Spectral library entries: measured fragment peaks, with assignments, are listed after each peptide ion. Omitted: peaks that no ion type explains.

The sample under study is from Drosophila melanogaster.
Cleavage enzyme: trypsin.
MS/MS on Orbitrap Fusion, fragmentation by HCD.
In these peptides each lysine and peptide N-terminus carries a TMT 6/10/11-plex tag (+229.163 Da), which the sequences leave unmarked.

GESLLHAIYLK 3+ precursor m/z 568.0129
136.076 26 immonium Y
181.108 5 internal HA-CO
209.103 11 internal HA
230.170 30 cleaved tag
251.150 2 internal LH
314.205 3 internal SLL
322.187 3 internal LHA
376.275 52 y1
416.234 7 b2
433.750 34 b6^2+
469.268 16 b7^2+
475.271 4 a3
485.254 3 b3-H2O
489.359 39 y2
503.266 24 b3
588.355 18 a4
598.339 4 b4-H2O
616.350 63 b4
652.423 51 y3
701.439 12 a5
729.434 100 b5
765.506 27 y4
836.544 21 y5
Conf.: 0.99

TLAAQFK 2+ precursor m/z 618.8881
230.170 100 cleaved tag
303.223 14 a1
331.218 41 b1
376.275 56 y1
416.307 9 a2
426.291 3 b2-H2O
444.302 32 b2
487.344 5 a3
515.339 37 b3
523.344 30 y2
558.381 3 a4
586.376 28 b4
609.884 8 prec-H2O^2+
634.376 5 y3-NH3
651.402 21 y3
686.439 8 a5
714.434 31 b5
722.439 30 y4
793.477 30 y5
833.508 4 a6
861.503 10 b6
906.561 22 y6
Conf.: 0.99

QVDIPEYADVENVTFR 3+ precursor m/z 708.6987
136.076 35 immonium Y
158.093 2 y1-NH3
175.119 9 y1
186.124 1 internal NV-CO
187.108 4 internal VD-CO
199.108 11 internal PE-CO
201.123 1 internal VT
207.113 4 internal YA-CO
214.119 1 internal NV
215.103 2 internal VD
221.129 2 internal TF-CO
226.082 1 internal EN-H2O
227.103 23 internal PE
229.118 1 internal DI
230.170 5 cleaved tag
235.108 3 internal YA
244.093 3 internal EN
249.123 2 internal TF
305.161 3 y2-NH3
322.187 5 y2
330.234 3 a1
343.161 3 internal VEN
344.145 1 internal DVE
350.135 5 internal YAD
358.229 12 b1
390.166 5 internal PEY
406.209 3 y3-NH3
423.235 9 y3
429.302 2 a2
457.297 8 b2
458.188 2 internal DVEN
461.203 1 internal PEYA
522.304 5 y4
572.324 100 b3
576.230 7 internal PEYAD
619.320 2 y5-NH3
636.347 15 y5
657.414 6 a4
685.409 59 b4
747.380 2 y6-H2O
765.390 21 y6
782.462 2 b5
864.459 15 y7
883.510 5 a6
911.505 28 b6
962.462 2 y8-NH3
979.486 17 y8
1050.523 10 y9
1074.569 1 b7
1213.587 5 y10
1214.589 6 y10 13C
1260.633 2 b9
1261.637 2 b9 13C
1342.630 1 y11
1343.633 2 y11 13C
Conf.: 0.99

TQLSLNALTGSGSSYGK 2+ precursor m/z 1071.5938
230.170 100 cleaved tag
299.171 2 internal LNA
303.222 13 a1
331.217 32 b1
376.275 27 y1
431.281 11 a2
433.296 41 y2
441.265 6 b2-H2O
459.275 59 b2
544.365 23 a3
572.359 47 b3
596.360 24 y3
631.397 8 a4
641.381 15 b4-H2O
659.391 60 b4
683.391 23 y4
744.481 10 a5
754.464 8 b5-H2O
770.423 13 y5
772.475 19 b5
827.445 24 y6
858.523 6 a6
868.509 2 b6-H2O
886.519 46 b6
914.476 11 y7
929.561 5 a7
953.489 2 y8-H2O
957.555 46 b7
971.498 43 y8
1053.608 2 b8-NH3
1054.533 2 y9-H2O
1062.584 6 prec-H2O^2+
1063.083 11 prec-NH3^2+
1171.686 11 b9
1185.626 24 y10
1228.708 4 b10
1256.666 19 y11
1315.737 2 b11
1370.708 13 y12
1459.793 2 b13
1483.792 5 y13
1553.807 4 y14-NH3
1570.824 9 y14
Conf.: 0.99